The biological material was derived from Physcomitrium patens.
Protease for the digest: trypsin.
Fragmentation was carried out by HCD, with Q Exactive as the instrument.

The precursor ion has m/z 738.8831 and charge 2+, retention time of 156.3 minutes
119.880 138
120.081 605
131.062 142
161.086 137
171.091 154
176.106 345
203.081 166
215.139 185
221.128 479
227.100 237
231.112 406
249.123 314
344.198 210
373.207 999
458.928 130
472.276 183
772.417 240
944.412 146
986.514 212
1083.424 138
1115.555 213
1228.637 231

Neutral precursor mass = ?
Neutral mass = 2 × (m/z − 1.00728) = 1475.752 Da.

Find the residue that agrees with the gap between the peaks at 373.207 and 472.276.
Gap: 99.069 | Match: valine (V) | Residue mass: 99.068

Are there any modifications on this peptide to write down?
Negative.

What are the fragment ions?
y3 +PEK 373.207, y4 +V 472.276, y7 +VNS 772.417, y9 +DV 986.514, y10 +E 1115.555, y11 +L 1228.637, b2 +FT 249.123, b2-H2O 231.112, b3-H2O 344.198, a2 221.128, internal TL 215.139, internal PE 227.100, Imm-F 120.081

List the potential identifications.
FTLEDVVNSVPEK
Estimated probability: 99%
Not ruled out: none close

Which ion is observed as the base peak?
The ion at m/z 373.207 is y3, corresponding to the last 3 residues (PEK), charge 1+.